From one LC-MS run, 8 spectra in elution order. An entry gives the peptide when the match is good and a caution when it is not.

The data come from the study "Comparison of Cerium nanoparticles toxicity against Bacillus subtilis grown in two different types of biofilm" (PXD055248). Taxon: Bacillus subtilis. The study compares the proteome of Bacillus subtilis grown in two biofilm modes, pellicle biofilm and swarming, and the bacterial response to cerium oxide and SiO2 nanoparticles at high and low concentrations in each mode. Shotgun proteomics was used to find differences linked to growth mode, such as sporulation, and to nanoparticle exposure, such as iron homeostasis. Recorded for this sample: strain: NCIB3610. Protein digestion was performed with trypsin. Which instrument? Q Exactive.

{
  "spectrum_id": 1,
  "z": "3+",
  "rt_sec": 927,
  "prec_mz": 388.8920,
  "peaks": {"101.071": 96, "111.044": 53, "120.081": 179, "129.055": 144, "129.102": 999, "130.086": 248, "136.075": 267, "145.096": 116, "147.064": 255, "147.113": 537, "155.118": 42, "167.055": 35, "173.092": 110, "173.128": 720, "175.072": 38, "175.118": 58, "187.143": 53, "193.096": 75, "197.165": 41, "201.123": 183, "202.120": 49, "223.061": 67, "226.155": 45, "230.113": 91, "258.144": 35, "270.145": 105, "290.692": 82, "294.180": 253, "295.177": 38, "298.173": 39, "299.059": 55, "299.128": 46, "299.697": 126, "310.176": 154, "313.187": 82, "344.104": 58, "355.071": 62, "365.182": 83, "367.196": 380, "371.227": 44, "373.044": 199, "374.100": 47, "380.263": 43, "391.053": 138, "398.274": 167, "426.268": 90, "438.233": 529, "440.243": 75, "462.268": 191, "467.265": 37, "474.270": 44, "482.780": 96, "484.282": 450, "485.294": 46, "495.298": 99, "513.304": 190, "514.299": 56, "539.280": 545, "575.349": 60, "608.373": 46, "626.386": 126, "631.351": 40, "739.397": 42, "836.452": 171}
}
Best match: TVKENILYGK
ID confidence: tentative, 55%
Could also be: something unlisted (tentative, 45%)
Ion assignments:
* 129.102 = y1-H2O
* 173.128 = a2
* 147.113 = y1
* 367.196 = y3
* 136.075 = Y immonium
* 130.086 = y1-NH3
* 462.268 = y4-H2O
* 201.123 = b2
* 836.452 = y7
* 482.780 = y8^2
* 440.243 = b4-H2O
* 474.270 = y8-NH3^2

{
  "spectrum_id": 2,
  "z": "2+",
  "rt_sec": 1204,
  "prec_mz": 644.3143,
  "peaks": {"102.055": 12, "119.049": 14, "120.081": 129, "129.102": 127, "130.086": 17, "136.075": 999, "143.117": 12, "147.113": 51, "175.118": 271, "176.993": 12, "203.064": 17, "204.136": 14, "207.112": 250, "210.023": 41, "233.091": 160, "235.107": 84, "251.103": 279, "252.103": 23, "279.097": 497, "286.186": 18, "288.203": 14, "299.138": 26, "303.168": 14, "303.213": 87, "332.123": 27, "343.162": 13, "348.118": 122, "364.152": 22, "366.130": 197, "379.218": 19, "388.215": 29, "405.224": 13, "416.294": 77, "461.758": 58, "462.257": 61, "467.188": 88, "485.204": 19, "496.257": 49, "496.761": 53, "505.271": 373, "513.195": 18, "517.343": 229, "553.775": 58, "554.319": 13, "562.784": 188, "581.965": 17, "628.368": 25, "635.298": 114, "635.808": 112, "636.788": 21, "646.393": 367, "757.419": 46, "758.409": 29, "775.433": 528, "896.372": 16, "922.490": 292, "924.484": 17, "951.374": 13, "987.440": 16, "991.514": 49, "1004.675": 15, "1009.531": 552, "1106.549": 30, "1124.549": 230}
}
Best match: no confident match

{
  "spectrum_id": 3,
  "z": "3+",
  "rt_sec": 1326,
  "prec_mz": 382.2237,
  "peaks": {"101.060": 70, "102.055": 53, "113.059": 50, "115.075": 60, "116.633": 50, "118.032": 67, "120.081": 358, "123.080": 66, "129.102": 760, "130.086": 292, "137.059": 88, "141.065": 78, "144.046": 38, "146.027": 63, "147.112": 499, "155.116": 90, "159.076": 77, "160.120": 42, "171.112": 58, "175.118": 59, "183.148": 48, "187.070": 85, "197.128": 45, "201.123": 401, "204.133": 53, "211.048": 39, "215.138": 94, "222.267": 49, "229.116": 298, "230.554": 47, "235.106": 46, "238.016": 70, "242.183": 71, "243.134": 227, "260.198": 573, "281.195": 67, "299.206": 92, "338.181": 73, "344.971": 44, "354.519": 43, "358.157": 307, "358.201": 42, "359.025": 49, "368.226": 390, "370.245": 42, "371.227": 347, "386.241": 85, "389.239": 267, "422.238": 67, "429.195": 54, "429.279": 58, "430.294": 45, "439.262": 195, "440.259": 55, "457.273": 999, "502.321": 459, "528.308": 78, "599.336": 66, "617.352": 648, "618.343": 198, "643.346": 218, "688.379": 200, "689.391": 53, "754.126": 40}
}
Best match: not identified

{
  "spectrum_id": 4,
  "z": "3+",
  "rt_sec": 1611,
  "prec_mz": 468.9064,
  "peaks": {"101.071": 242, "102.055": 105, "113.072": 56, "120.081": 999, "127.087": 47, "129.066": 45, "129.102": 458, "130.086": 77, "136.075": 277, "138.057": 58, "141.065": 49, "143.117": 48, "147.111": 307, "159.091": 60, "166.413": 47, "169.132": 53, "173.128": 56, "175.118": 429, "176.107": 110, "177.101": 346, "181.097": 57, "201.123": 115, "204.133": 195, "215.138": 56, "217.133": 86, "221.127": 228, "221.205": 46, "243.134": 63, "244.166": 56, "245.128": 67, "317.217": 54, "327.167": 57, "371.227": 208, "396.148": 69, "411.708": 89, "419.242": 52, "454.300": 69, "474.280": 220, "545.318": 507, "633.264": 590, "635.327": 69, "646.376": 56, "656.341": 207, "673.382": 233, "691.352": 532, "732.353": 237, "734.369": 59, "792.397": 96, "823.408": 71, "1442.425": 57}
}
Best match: no confident match

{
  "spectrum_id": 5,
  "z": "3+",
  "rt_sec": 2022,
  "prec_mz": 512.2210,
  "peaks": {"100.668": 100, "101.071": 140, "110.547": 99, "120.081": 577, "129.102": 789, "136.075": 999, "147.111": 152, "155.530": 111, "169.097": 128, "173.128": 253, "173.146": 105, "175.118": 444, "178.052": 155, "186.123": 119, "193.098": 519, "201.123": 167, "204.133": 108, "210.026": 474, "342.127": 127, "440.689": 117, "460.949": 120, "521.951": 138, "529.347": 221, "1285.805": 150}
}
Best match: not identified

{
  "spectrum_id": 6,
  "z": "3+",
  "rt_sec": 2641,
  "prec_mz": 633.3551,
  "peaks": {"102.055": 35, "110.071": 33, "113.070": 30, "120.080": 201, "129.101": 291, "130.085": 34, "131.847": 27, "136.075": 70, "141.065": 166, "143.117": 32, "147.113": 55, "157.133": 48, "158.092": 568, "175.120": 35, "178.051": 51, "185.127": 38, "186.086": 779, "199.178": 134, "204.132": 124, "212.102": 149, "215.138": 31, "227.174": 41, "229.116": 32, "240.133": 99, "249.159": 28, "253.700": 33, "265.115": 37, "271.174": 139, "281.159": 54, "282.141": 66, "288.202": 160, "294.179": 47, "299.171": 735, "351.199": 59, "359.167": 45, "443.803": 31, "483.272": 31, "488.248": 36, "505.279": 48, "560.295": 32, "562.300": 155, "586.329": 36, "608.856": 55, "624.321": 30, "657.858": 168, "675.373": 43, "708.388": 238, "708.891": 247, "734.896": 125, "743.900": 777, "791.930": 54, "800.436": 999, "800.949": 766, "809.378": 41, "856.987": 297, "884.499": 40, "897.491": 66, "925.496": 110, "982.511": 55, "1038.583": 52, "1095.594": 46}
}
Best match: no confident match

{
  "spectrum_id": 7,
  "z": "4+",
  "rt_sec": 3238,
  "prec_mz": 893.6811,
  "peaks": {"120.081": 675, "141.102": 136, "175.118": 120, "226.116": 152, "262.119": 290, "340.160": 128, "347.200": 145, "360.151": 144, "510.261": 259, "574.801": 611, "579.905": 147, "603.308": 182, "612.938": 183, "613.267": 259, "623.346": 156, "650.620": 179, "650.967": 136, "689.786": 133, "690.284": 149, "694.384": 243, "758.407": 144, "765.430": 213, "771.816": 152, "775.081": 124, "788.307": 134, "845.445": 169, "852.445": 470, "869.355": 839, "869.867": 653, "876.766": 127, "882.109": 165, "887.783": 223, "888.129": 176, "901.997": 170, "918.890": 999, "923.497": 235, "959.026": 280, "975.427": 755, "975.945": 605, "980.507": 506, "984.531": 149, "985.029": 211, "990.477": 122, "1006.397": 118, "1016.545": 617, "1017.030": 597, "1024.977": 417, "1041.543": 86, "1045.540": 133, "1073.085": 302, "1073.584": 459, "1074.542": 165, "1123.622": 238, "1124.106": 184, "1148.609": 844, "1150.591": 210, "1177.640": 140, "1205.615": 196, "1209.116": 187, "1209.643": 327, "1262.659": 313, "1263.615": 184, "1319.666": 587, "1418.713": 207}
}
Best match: no peptide assigned

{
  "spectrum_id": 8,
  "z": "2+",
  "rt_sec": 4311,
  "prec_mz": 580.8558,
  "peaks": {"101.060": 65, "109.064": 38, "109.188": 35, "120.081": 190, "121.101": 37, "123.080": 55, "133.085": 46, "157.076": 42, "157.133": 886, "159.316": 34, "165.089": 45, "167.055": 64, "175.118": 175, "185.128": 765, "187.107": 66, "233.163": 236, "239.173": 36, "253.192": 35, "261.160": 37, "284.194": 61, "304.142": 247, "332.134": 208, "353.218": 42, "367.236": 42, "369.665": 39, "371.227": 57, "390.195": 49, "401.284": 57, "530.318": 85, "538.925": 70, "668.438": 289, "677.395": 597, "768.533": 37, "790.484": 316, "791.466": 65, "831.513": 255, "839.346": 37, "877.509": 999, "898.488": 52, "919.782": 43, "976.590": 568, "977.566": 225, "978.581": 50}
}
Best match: unidentified